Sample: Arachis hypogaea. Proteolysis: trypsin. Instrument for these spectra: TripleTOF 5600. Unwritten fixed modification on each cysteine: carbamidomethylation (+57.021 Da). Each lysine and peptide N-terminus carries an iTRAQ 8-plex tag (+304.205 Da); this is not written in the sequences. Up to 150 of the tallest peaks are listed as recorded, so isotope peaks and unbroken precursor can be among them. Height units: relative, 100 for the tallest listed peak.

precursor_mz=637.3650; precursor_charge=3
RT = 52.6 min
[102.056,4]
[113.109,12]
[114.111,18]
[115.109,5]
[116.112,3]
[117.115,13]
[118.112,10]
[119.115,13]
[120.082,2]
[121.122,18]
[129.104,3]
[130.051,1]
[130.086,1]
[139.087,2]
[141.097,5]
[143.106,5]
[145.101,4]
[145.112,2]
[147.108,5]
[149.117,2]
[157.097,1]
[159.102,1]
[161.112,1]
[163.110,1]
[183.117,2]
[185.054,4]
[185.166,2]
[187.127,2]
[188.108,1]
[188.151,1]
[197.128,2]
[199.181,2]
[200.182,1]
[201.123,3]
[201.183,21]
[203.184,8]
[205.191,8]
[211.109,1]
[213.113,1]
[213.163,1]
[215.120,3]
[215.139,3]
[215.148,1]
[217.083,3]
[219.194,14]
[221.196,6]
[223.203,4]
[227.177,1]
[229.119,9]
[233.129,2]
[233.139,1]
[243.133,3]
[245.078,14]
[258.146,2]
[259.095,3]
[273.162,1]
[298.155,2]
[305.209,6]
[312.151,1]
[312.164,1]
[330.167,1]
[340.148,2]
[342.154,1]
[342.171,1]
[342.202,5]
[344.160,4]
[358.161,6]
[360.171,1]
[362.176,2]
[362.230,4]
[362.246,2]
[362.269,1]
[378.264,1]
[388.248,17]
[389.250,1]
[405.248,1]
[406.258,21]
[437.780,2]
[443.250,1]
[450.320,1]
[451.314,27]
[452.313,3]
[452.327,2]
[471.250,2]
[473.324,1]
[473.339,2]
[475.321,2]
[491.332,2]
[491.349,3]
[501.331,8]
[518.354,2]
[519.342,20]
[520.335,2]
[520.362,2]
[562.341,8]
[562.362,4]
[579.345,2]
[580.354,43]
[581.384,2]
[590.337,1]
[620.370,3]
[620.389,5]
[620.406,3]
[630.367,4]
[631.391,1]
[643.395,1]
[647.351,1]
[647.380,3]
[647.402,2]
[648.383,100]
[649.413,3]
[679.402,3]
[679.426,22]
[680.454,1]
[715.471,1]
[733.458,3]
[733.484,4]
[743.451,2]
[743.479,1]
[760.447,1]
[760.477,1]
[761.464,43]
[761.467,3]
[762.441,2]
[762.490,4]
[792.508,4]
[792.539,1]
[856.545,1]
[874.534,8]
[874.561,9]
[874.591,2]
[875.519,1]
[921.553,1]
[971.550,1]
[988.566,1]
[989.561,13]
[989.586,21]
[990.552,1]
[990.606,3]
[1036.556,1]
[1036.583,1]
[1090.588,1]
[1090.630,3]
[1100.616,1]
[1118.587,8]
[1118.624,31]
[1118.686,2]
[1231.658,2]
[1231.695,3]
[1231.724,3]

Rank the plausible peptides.
TIEILDELVEK, near certain

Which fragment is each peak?
102.056 is imm E, 113.109 is reporter, 114.111 is reporter, 115.109 is reporter, 116.112 is reporter, 117.115 is reporter, 118.112 is reporter, 119.115 is reporter, 121.122 is reporter, 185.166 is internal LV-CO, 199.181 is internal IL-CO, 201.123 is internal LD-CO, 213.163 is internal LV, 215.139 is internal IE-CO, 217.083 is internal DE-CO, 227.177 is internal IL, 229.119 is internal LD, 243.133 is internal IE, 245.078 is internal DE, 305.209 is tag ion, 340.148 is internal LDE-H2O, 342.202 is internal ILD, 358.161 is internal LDE, 378.264 is a1+, 388.248 is y4-NH3++, 406.258 is b1+, 451.314 is y1+, 452.313 is y1+ isotope, 491.349 is a2+, 501.331 is b2-H2O+, 519.342 is b2+, 562.341 is y2-H2O+, 580.354 is y2+, 620.389 is a3+, 630.367 is b3-H2O+, 648.383 is b3+, 679.426 is y3+, 743.451 is b4-H2O+, 761.467 is b4+, 792.508 is y4+, 856.545 is b5-H2O+, 874.561 is b5+, 921.553 is y5+, 971.550 is b6-H2O+, 989.586 is b6+, 990.606 is b6+ isotope, 1036.583 is y6+, 1090.630 is a7+, 1100.616 is b7-H2O+, 1118.624 is b7+, 1231.695 is b8+

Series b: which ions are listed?
b1, b2, b3, b4, b5, b6, b7 and b8.

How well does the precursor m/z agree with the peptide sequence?
Using the theoretical m/z of 637.3817, one obtains an error of -26.2 ppm.